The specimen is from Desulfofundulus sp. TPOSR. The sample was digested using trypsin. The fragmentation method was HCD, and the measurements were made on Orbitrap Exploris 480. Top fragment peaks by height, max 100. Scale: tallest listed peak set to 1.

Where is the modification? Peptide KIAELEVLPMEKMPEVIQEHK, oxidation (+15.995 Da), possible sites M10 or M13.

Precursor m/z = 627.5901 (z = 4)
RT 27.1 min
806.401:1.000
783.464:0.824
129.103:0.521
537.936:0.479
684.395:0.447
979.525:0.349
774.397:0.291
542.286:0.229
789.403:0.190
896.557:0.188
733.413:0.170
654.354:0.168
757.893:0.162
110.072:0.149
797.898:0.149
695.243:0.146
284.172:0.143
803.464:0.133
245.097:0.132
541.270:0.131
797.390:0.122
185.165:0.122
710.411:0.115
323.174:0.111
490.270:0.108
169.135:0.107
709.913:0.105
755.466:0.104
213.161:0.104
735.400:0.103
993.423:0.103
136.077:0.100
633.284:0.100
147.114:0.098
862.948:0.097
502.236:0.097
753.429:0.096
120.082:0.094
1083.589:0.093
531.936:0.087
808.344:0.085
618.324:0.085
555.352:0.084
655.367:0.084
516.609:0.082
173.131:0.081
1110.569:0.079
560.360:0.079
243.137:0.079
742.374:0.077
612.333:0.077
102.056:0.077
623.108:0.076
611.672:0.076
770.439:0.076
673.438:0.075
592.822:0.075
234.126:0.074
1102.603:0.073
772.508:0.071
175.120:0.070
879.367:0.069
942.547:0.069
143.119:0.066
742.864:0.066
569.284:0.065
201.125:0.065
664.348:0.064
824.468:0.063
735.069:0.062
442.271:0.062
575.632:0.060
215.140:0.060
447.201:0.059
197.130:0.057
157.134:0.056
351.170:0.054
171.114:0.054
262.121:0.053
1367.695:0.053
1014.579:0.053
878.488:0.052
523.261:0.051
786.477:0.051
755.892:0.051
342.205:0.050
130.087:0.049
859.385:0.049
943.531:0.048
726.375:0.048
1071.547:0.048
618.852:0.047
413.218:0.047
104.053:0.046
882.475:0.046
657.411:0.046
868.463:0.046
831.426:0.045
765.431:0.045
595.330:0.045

Fits M10, not M13: y9+ at 1110.569 and y11+ at 1367.695. The peptide is KIAELEVLPM[Oxidation]EKMPEVIQEHK, with the modification on M10.

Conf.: 95%
Ions assigned:
y1+: 147.114
y2+: 284.172
y3+: 413.218
y4+: 541.270
y5+: 654.354
y6+: 753.429
y7+: 882.475
y8+: 979.525
y8++: 490.270
y9+: 1110.569
y11+: 1367.695
y13++: 806.401
y13+++: 537.936
y14++: 862.948
y14+++: 575.632
b4+: 442.271
b5+: 555.352
b6+: 684.395
b7+: 783.464
b8+: 896.557
y1-H2O+: 129.103
y1-NH3+: 130.087
y4-H2O+: 523.261
y13-CH4SO++: 774.397
y13-H2O++: 797.390
y13-NH3++: 797.898
a7+: 755.466
VL-CO internal: 185.165
VL internal: 213.161
EL-CO internal: 215.140
EL internal: 243.137
PM[Oxidation] internal: 245.097
LEV internal: 342.205
PM[Oxidation]EK internal: 502.236
immonium E: 102.056
immonium M: 104.053
immonium H: 110.072